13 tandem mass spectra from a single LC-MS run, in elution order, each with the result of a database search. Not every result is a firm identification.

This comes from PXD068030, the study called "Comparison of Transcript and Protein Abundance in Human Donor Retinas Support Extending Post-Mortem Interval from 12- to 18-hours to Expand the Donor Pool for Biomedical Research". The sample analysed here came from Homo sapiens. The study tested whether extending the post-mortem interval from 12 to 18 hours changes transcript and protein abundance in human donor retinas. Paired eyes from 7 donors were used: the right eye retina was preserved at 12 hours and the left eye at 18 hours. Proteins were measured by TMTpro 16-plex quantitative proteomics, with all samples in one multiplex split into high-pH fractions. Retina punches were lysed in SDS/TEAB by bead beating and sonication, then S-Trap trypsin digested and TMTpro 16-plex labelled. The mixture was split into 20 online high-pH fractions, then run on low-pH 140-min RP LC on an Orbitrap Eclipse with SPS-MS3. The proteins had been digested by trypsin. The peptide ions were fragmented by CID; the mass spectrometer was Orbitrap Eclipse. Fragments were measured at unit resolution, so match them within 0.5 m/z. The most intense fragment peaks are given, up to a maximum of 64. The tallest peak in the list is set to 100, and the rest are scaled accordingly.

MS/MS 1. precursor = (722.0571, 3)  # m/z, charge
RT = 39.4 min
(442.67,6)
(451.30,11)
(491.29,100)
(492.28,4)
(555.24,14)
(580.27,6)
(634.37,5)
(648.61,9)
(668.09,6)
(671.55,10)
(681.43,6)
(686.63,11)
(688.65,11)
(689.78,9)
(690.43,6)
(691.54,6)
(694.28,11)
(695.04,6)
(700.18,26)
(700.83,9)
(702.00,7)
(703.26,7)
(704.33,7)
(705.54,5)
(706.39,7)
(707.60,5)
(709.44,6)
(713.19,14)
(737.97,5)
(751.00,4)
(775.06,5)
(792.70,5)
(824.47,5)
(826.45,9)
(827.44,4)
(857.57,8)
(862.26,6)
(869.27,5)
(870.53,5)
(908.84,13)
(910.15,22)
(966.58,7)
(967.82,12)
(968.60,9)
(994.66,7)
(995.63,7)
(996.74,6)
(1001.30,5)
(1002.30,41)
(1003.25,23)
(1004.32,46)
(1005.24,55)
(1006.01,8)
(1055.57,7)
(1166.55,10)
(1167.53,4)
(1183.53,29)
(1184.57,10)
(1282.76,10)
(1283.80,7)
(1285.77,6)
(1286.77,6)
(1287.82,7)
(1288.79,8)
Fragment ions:
* 451.30 = y1
* 491.29 = b3^2
* 555.24 = b4^2
* 580.27 = y2
* 648.61 = b5^2
* 857.57 = b8^2
* 1055.57 = y5
* 1166.55 = y6-17
* 1167.53 = y6-17+i
* 1183.53 = y6
* 1184.57 = y6+i
Candidate: (+304.21)-K(+304.21)EN(+0.98)QWC(+57.02)EEK(+304.21)
ID confidence: very likely, 95%
Matched intensity: 28% | Residues whose order the peaks leave open: K1-N3, C6-E7

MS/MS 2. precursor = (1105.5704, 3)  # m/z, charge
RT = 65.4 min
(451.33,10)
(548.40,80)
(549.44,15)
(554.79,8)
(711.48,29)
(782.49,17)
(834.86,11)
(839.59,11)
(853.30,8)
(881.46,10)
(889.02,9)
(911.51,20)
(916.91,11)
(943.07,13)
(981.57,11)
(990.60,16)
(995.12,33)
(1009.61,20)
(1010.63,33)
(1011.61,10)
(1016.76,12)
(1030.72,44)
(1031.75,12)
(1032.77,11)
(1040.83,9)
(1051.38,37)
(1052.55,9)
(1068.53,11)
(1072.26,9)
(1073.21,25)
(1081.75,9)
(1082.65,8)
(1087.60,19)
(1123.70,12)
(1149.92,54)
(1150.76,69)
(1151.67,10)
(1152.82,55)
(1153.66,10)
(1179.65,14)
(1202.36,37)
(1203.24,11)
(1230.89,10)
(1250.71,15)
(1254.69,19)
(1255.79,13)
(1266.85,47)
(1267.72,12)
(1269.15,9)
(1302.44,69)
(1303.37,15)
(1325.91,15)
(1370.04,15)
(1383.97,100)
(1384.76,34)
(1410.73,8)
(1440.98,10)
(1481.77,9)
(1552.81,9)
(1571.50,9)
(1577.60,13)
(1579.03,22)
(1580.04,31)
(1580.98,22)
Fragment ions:
* 451.33 = y1
* 548.40 = y2
* 549.44 = y2+i
* 711.48 = y3
* 782.49 = y4
* 839.59 = b5
* 853.30 = y13^2
* 881.46 = y14^2
* 889.02 = b16-18^2
* 911.51 = y5
* 981.57 = a7
* 995.12 = b18^2
* 1009.61 = b7
* 1010.63 = y6
* 1011.61 = y6+i
* 1030.72 = b19^2
* 1068.53 = y18^2
* 1123.70 = y7
* 1152.82 = b21^2
* 1179.65 = b9
* 1202.36 = b22^2
* 1250.71 = b10
* 1254.69 = y8
* 1255.79 = y8+i
* 1266.85 = b23^2
* 1302.44 = b24^2
* 1325.91 = y9
* 1383.97 = y24^2 or b25^2
* 1410.73 = b11
* 1440.98 = y26^2
* 1481.77 = b12
* 1552.81 = b13
Candidate: (+304.21)-EGGQYGLVAAC(+57.02)AAGGQGHAMIVEAYPK(+304.21) via the M+1 peak
ID confidence: near certain, 99%
Matched intensity: 59% | Residues whose order the peaks leave open: G2-Y5, G6-L7, V8-A9, G15-H18

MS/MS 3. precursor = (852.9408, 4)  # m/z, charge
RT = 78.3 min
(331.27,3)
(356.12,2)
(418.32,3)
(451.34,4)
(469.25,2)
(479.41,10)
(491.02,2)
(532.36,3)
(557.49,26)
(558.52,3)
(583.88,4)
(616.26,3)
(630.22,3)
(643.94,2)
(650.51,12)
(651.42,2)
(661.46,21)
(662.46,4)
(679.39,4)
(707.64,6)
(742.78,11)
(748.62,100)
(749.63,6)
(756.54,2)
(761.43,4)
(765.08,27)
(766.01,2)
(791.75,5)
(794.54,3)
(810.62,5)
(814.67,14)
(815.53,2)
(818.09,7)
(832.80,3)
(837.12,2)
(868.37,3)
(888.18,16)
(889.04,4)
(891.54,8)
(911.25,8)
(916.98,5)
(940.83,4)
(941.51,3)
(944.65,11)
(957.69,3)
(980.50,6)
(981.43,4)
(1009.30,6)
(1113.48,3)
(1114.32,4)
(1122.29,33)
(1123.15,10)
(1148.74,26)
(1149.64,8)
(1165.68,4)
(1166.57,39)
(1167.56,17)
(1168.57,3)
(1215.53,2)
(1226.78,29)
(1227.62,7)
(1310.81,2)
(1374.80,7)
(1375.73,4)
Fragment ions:
* 418.32 = b1
* 451.34 = y1
* 479.41 = y6^2
* 532.36 = b2
* 557.49 = y7^2
* 650.51 = y8^2
* 661.46 = y3
* 679.39 = b3
* 742.78 = y16-18^3 or y16-17^3
* 748.62 = y16^3
* 765.08 = y10^2
* 794.54 = b4
* 814.67 = y11^2
* 818.09 = b12^2
* 888.18 = y12^2
* 891.54 = b13^2
* 944.65 = y13^2
* 957.69 = y6
* 980.50 = b6
* 981.43 = b6+i
* 1122.29 = y16^2
* 1148.74 = b17^2
* 1166.57 = b8
* 1167.56 = b8+i
* 1226.78 = b18^2
Candidate: (+304.21)-LNFN(+0.98)GEGEPEELM(+15.99)VDNWRPAQPLK(+304.21)
ID confidence: very likely, 95%
Matched intensity: 74% | Residues whose order the peaks leave open: G5-E6, G7-E8, P9-E11, D15-N16, P19-Q21, P22-L23

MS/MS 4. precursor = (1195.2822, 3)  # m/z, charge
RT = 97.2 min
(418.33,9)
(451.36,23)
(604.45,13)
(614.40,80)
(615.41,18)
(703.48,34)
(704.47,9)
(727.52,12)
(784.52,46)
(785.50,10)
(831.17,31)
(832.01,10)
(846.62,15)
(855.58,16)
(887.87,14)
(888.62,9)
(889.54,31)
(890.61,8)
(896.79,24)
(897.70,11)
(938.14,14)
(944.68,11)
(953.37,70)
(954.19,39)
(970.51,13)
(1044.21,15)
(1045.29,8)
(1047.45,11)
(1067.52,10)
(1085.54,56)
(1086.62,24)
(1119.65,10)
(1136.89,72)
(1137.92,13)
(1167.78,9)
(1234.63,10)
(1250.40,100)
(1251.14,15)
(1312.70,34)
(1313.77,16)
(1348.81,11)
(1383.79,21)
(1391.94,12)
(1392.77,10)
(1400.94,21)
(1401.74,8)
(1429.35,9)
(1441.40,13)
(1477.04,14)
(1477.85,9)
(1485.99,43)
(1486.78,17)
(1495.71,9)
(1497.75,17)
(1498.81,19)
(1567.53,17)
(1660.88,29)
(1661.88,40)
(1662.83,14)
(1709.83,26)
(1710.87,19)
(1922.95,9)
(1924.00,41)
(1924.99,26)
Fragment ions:
* 418.33 = b1
* 451.36 = y1
* 604.45 = b3
* 614.40 = y2
* 615.41 = y2+i
* 703.48 = b4
* 704.47 = b4+i
* 727.52 = y3
* 784.52 = y4
* 785.50 = y4+i
* 831.17 = y12^2
* 846.62 = b13-18^2
* 855.58 = y5
* 887.87 = y13^2
* 889.54 = b5
* 890.61 = b5+i
* 938.14 = y14^2
* 970.51 = y6
* 1044.21 = b16^2
* 1067.52 = y7-18
* 1085.54 = y7
* 1086.62 = y7+i
* 1119.65 = b7
* 1136.89 = b18^2
* 1234.63 = b8
* 1250.40 = b20^2
* 1312.70 = y9
* 1313.77 = y9+i
* 1383.79 = y10
* 1400.94 = b23^2
* 1429.35 = b24^2
* 1441.40 = y23^2
* 1485.99 = b25^2
* 1495.71 = b11
* 1497.75 = y11
* 1498.81 = y11+i
* 1567.53 = b26^2
* 1660.88 = y12
* 1709.83 = b13
* 1710.87 = b13+i
* 1924.00 = b15
* 1924.99 = b15+i
Candidate: (+304.21)-ISVVWN(+0.98)DDSSSTLTIYNANIDDAGIYK(+304.21)
ID confidence: very likely, 95%
Matched intensity: 74% | Residues whose order the peaks leave open: S2-V3, N6-D7, T12-L13, N19-I20

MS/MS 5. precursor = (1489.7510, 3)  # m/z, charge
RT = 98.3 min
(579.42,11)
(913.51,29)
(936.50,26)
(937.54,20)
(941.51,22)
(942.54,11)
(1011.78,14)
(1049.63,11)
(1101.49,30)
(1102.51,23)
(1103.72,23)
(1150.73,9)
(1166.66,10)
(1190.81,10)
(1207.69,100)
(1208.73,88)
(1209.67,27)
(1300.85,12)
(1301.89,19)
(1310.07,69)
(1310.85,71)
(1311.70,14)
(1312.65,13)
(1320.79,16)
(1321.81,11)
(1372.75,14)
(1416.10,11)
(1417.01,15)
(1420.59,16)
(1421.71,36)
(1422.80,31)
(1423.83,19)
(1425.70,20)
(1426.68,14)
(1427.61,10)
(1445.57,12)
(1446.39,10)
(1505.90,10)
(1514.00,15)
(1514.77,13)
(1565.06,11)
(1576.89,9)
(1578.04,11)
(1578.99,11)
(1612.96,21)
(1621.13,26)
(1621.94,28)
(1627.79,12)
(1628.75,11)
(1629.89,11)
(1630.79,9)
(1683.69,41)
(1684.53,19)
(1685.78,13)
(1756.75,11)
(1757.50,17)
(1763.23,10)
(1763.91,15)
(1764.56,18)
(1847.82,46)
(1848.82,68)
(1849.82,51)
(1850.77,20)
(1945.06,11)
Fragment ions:
* 579.42 = y2
* 913.51 = a5
* 936.50 = y5
* 937.54 = y5+i
* 941.51 = b5
* 942.54 = b5+i
* 1011.78 = y16^2
* 1049.63 = y6
* 1101.49 = b6
* 1102.51 = b6+i
* 1103.72 = y18^2
* 1150.73 = y7
* 1166.66 = b18^2
* 1207.69 = y8
* 1208.73 = y8+i
* 1300.85 = y22-18^2
* 1310.07 = y22^2
* 1320.79 = y9
* 1321.81 = y9+i
* 1372.75 = b22^2
* 1416.10 = b23^2
* 1421.71 = y10
* 1422.80 = y10+i
* 1683.69 = y29^2
* 1685.78 = b12
* 1763.23 = y30^2
* 1848.82 = b13
* 1849.82 = b13+i
Candidate: (+304.21)-EVNYMC(+57.02)PLN(+0.98)SDGYPDSLALANNSTLTIGTIDEIQK(+304.21) via the M+1 peak
ID confidence: toss-up, 45%
Close rivals: (+304.21)-EVN(+0.98)YMC(+57.02)PLNSDGYPDSLALANNSTLTIGTIDEIQK(+304.21) via the M+1 peak [long shot, 25%]; (+304.21)-EVNYMC(+57.02)PLNSDGYPDSLALANN(+0.98)STLTIGTIDEIQK(+304.21) via the M+1 peak [long shot, 5%]; (+304.21)-EVNYMC(+57.02)PLNSDGYPDSLALAN(+0.98)NSTLTIGTIDEIQK(+304.21) via the M+1 peak [long shot, 5%]

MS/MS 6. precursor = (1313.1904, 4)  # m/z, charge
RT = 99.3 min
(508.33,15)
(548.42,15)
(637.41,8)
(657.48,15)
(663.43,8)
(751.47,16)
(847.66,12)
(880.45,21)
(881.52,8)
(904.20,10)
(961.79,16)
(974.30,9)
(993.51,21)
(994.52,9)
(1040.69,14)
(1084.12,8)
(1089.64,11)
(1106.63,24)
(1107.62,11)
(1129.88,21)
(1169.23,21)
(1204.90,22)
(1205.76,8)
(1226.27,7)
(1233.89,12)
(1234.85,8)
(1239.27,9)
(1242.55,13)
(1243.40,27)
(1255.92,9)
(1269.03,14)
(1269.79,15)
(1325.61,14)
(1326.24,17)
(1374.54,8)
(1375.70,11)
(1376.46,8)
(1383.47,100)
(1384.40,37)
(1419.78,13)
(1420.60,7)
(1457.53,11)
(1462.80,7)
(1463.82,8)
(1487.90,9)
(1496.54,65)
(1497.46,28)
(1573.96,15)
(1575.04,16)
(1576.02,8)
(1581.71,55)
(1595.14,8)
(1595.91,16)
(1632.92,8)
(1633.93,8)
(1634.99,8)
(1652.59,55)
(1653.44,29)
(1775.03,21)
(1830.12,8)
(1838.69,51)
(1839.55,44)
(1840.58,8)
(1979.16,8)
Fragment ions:
* 508.33 = y2
* 637.41 = y3
* 751.47 = y4
* 847.66 = b9^2
* 880.45 = y5
* 881.52 = y5+i
* 904.20 = b10^2
* 961.79 = b11^2
* 993.51 = y6
* 994.52 = y6+i
* 1040.69 = b13^2
* 1084.12 = b14^2
* 1089.64 = y7-17
* 1106.63 = y7
* 1107.62 = y7+i
* 1129.88 = y18^2
* 1169.23 = b16^2
* 1204.90 = b17^2
* 1233.89 = y20-18^2
* 1242.55 = y20^2
* 1269.03 = b18^2
* 1325.61 = b19^2
* 1383.47 = b20^2
* 1496.54 = b22^2
* 1573.96 = y12
* 1575.04 = y12+i
* 1595.14 = b24^2
* 1652.59 = b25^2
* 1838.69 = b28^2
* 1979.16 = b31^2 or b12
Candidate: (+304.21)-K(+304.21)QNEQEQAELDGTSGLAELDPEPTNPFQPIASVIIENEGK(+304.21) via the M+1 peak
ID confidence: very likely, 95%
Matched intensity: 56% | Residues whose order the peaks leave open: K1-E9, G12-T13, G15-L16, P21-E22, P23-T24, P26-Q28, P29-V33, G39-K40

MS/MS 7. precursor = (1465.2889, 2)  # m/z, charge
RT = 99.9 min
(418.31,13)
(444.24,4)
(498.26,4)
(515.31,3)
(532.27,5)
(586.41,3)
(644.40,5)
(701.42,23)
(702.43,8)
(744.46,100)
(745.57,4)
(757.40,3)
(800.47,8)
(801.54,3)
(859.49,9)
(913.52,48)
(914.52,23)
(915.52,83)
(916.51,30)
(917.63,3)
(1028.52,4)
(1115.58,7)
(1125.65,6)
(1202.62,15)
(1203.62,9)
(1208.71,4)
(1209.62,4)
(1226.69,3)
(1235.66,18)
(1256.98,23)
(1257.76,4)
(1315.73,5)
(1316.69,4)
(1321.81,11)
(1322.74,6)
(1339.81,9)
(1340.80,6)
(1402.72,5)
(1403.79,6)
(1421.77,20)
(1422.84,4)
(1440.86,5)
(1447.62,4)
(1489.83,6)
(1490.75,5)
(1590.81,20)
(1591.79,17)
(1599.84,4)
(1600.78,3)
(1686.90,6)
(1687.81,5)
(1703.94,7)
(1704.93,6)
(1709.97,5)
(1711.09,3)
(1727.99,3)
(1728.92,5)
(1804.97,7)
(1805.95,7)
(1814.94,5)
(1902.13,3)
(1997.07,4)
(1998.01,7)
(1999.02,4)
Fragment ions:
* 418.31 = b1
* 444.24 = y4
* 515.31 = b2
* 586.41 = b3
* 644.40 = y6
* 701.42 = b4
* 702.43 = b4+i
* 757.40 = y7
* 800.47 = b5
* 801.54 = b5+i
* 913.52 = y9
* 914.52 = y9+i
* 915.52 = b6
* 916.51 = b6+i
* 1028.52 = y10
* 1115.58 = y11
* 1125.65 = b8
* 1202.62 = y12
* 1203.62 = y12+i
* 1208.71 = b9-18
* 1209.62 = b9-18+i
* 1226.69 = b9
* 1256.98 = y25^2
* 1315.73 = y13
* 1316.69 = y13+i
* 1321.81 = b10-18
* 1339.81 = b10
* 1340.80 = b10+i
* 1402.72 = y14
* 1440.86 = b11
* 1489.83 = y15
* 1490.75 = y15+i
* 1590.81 = y16
* 1591.79 = y16+i
* 1686.90 = y17-17
* 1687.81 = y17-17+i
* 1703.94 = y17
* 1704.93 = y17+i
* 1709.97 = b14-18
* 1711.09 = b14-18+i
* 1727.99 = b14
* 1804.97 = y18
* 1805.95 = y18+i
* 1814.94 = b15
* 1902.13 = b16
* 1997.07 = y20-18
* 1998.01 = y20-17
Candidate: (+304.21)-IPADVDPLTITSSLSSDGVLTVN(+0.98)GPR
ID confidence: very likely, 90%
Matched intensity: 71% | Residues whose order the peaks leave open: P7-L8, G18-V19, T21-V22, N23-R26

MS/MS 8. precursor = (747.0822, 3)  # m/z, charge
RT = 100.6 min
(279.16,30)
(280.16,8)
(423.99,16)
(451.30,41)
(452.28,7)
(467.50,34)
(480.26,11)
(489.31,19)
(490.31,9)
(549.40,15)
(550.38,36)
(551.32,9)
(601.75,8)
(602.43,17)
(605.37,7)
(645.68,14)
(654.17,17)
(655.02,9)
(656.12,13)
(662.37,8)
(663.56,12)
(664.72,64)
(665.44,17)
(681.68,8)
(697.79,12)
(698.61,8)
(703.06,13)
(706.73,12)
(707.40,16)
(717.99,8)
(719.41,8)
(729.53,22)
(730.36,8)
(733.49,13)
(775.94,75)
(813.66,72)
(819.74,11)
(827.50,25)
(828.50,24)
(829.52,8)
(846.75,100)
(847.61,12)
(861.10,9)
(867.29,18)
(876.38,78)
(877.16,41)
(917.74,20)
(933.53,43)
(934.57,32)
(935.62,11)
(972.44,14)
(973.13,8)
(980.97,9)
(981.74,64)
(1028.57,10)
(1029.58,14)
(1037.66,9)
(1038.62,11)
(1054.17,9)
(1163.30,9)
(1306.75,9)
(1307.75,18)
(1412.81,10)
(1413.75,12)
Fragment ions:
* 279.16 = y2
* 467.50 = b6^2
* 489.31 = y4
* 601.75 = b9^2
* 602.43 = y5
* 605.37 = b3
* 733.49 = b4
* 819.74 = b13^2
* 827.50 = y7
* 876.38 = b14^2
* 933.53 = b6
* 934.57 = b6+i
* 980.97 = b16^2
* 1029.58 = b17^2
* 1037.66 = y9
* 1306.75 = y12
* 1412.81 = b11
Candidate: (+304.21)-NVSQLSPDGPLPQLPLPY
ID confidence: near certain, 99%
Matched intensity: 28% | Residues whose order the peaks leave open: N1-S3, L5-S6, P7-G9, P10-L11, P12-Q13, P15-L16

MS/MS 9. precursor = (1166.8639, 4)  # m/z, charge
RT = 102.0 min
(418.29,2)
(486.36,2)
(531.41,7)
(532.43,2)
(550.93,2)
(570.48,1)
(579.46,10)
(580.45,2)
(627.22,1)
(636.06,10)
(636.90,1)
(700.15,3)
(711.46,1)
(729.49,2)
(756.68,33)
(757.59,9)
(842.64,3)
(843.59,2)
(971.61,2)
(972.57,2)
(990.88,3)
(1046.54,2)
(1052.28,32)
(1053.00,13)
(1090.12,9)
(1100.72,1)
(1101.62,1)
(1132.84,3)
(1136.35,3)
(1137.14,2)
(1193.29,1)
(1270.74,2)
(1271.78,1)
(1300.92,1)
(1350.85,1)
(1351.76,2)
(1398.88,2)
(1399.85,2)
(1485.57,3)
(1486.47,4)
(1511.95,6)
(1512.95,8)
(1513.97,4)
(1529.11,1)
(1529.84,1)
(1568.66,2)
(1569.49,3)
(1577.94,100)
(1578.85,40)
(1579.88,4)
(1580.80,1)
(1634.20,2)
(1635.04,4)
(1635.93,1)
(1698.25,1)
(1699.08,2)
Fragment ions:
* 531.41 = b2
* 532.43 = b2+i
* 579.46 = y6^2 or b8^2
* 636.06 = y7^2 or b9^2
* 700.15 = b10^2
* 729.49 = b4
* 756.68 = b11^2
* 842.64 = b5
* 843.59 = b5+i
* 971.61 = b6
* 990.88 = y23^3
* 1052.28 = y25^3
* 1136.35 = y16^2
* 1398.88 = b10
* 1399.85 = b10+i
* 1485.57 = y23^2
* 1511.95 = b11
* 1634.20 = y26^2
Candidate: (+304.21)-IIPTLEEGLQLPSPTATSQLPLESDAVEC(+57.02)LN(+0.98)YQHYK(+304.21)
ID confidence: toss-up, 55%
Close rivals: (+304.21)-IIPTLEEGLQLPSPTATSQLPLESDAVEC(+57.02)LNYQ(+0.98)HYK(+304.21) [long shot, 15%]; (+304.21)-IIPTLEEGLQLPSPTATSQ(+0.98)LPLESDAVEC(+57.02)LNYQHYK(+304.21) [long shot, 10%]
Same sequence; the site is what is uncertain.

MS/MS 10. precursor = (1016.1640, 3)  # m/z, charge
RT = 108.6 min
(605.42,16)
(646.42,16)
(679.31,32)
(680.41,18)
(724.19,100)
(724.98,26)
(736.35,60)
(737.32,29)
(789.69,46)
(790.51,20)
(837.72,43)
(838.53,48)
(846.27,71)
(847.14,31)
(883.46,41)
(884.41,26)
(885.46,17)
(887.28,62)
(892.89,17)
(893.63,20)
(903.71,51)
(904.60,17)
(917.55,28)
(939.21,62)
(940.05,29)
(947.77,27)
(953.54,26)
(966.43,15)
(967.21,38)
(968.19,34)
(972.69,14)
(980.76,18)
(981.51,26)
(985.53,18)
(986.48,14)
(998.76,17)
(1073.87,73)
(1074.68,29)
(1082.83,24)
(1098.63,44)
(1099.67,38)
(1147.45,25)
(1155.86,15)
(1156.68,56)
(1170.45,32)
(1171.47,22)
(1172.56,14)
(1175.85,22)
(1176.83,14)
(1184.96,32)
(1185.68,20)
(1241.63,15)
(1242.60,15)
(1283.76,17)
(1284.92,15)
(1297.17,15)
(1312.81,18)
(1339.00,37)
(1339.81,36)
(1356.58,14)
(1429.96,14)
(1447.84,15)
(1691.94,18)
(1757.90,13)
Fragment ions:
* 646.42 = b3
* 679.31 = y7
* 680.41 = y7+i
* 736.35 = y8
* 737.32 = y8+i
* 883.46 = y9
* 884.41 = y9+i
* 903.71 = b13^2
* 939.21 = b14^2
* 985.53 = b6
* 986.48 = b6+i
* 1082.83 = b17^2
* 1098.63 = b7
* 1099.67 = b7+i
* 1170.45 = y12
* 1171.47 = y12+i
* 1184.96 = b19^2
* 1241.63 = y13
* 1283.76 = b9
* 1284.92 = b9+i
* 1356.58 = y14
Candidate: (+304.21)-INNPELLGQYMIDAGTEFGPGTAYGN
ID confidence: very likely, 90%
Matched intensity: 33% | Residues whose order the peaks leave open: I1-N3, P4-L6, G8-Q9, Y10-I12, G15-E17, P20-N26

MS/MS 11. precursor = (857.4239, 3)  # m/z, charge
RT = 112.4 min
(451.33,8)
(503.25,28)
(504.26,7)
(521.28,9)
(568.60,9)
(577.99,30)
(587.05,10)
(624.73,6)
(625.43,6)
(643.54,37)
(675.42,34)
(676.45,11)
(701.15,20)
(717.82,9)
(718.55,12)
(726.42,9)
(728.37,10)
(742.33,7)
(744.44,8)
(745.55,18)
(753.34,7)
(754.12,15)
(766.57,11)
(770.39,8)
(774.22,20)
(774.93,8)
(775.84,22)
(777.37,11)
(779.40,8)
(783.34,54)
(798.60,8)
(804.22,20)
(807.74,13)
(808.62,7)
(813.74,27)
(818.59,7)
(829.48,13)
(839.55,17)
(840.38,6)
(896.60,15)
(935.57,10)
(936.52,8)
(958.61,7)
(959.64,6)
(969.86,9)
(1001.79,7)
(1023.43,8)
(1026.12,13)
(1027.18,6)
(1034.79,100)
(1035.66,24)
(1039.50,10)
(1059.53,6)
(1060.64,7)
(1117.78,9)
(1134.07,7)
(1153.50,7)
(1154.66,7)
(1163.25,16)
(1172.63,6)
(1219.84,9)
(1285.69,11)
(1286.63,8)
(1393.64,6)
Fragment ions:
* 503.25 = y4
* 504.26 = y4+i
* 587.05 = b7^2
* 643.54 = b8^2 or y10^2
* 675.42 = b3
* 676.45 = b3+i
* 701.15 = b9^2
* 728.37 = y6-17
* 744.44 = a4
* 745.55 = y6
* 958.61 = b5
* 959.64 = b5+i
* 1023.43 = y8
* 1034.79 = b14^2
* 1059.53 = b6
* 1153.50 = y9-17
* 1163.25 = b16^2
* 1172.63 = b7
* 1219.84 = b17^2
* 1285.69 = b8 or y10
Candidate: (+304.21)-EQIPWTLIDFYDNQPC(+57.02)IN
ID confidence: very likely, 90%
Matched intensity: 40% | Residues whose order the peaks leave open: E1-I3, P4-W5, I8-D9, Y11-D12, N13-Q14, P15-C16

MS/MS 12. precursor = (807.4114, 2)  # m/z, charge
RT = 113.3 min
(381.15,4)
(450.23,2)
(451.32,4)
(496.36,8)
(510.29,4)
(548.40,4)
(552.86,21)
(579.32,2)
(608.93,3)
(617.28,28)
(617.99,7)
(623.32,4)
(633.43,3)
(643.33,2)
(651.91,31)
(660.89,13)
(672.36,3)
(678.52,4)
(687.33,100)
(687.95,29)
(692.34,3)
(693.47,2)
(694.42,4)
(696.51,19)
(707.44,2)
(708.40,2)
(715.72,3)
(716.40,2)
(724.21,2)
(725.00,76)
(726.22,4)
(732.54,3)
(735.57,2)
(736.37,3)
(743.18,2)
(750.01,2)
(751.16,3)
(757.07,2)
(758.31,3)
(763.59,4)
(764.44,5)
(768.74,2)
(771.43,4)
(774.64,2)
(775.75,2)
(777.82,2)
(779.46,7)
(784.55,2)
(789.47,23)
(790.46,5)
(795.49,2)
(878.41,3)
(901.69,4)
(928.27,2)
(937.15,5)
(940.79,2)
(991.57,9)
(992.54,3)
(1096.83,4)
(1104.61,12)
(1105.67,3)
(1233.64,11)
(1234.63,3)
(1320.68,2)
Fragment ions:
* 381.15 = y4
* 510.29 = y5
* 623.32 = y6
* 633.43 = b3
* 764.44 = b4
* 878.41 = b5
* 991.57 = b6
* 992.54 = b6+i
* 1104.61 = b7
* 1105.67 = b7+i
* 1233.64 = b8
* 1234.63 = b8+i
* 1320.68 = b9
Candidate: (+304.21)-NDVMNLLESAGF
ID confidence: very likely, 90%
Matched intensity: 12% | Residues whose order the peaks leave open: N1-V3, A10-F12

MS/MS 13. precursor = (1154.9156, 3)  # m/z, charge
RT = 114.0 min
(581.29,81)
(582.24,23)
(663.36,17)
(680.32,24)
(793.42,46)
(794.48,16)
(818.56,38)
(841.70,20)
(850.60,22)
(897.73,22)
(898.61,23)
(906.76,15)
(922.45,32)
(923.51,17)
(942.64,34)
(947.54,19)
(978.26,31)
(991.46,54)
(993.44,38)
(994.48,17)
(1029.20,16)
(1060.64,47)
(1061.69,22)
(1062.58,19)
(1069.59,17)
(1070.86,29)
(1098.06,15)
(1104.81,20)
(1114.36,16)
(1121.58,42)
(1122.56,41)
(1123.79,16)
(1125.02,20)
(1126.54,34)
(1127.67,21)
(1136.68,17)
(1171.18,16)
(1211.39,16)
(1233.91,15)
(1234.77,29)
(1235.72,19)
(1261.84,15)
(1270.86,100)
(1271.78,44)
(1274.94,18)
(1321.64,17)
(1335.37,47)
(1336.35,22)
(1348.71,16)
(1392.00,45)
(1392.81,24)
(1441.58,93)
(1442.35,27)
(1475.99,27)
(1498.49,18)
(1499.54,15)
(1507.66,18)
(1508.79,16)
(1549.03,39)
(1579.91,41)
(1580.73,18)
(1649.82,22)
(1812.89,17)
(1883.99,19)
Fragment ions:
* 581.29 = y4
* 582.24 = y4+i
* 663.36 = y5-17
* 680.32 = y5
* 793.42 = y6
* 794.48 = y6+i
* 818.56 = b5
* 850.60 = b12^2
* 922.45 = y7
* 923.51 = y7+i
* 942.64 = b14^2
* 947.54 = b6
* 978.26 = b15^2
* 993.44 = y8
* 994.48 = y8+i
* 1060.64 = b7
* 1061.69 = b7+i
* 1121.58 = y9
* 1171.18 = b18^2
* 1234.77 = y10
* 1235.72 = y10+i
* 1261.84 = b20-18^2
* 1270.86 = b20^2
* 1335.37 = b21^2
* 1392.00 = b22^2
* 1441.58 = b23^2
* 1498.49 = b24^2
* 1507.66 = y12
* 1508.79 = y12+i
* 1579.91 = b25^2
* 1649.82 = y14
* 1812.89 = b13
* 1883.99 = b14
Candidate: (+304.21)-TVEAIEIDC(+57.02)YNSLAAC(+57.02)LLQAELVNYER via the M+1 peak
ID confidence: near certain, 98%
Matched intensity: 60% | Residues whose order the peaks leave open: T1-I5, D8-S12, C16-L17, E26-R27